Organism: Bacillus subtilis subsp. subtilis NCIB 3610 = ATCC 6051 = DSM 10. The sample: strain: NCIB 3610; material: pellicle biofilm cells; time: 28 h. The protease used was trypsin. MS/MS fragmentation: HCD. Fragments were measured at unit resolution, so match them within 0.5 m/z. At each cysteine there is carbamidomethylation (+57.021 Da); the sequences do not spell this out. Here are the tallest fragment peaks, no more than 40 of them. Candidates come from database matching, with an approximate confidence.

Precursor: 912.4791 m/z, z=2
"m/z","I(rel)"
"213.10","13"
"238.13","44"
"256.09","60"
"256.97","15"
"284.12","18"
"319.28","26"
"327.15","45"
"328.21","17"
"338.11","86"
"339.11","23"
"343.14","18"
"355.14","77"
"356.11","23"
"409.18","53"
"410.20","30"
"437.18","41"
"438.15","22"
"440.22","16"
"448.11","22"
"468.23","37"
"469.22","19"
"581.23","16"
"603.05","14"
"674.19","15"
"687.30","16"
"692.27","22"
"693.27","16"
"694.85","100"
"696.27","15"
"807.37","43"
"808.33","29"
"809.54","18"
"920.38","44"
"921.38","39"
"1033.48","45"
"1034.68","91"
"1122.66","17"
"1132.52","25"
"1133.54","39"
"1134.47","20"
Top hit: [Gln->pyro-Glu]-QEPVPSAVILDMLETAK
Conf.: 99%
Other candidates: -
PTMs: cyclisation to pyroglutamate on the N-terminus
Theoretical neutral mass: 1822.9387 Da
Error: +2.7 ppm
Intensity explained: 42%
Bonds covered: 7 of 16
Protein match: Putative NAD(P)H nitroreductase YfhC (yfhC, O31571)
Residues: 28-44
Species: Bacillus subtilis
Observed mass: 1822.944 Da
Stretches of unproven order: Q1-P3, P5-V8, D11-L13, T15-K17
Ions assigned: 213.10 a2; 319.28 y3; 338.11 b3; 409.18 a4; 437.18 b4; 448.11 y4; 674.19 b7-H2O; 692.27 b7 or y6; 694.85 y13(2+); 807.37 y7; 808.33 y7+i; 920.38 y8; 1033.48 y9; 1132.52 y10 or b11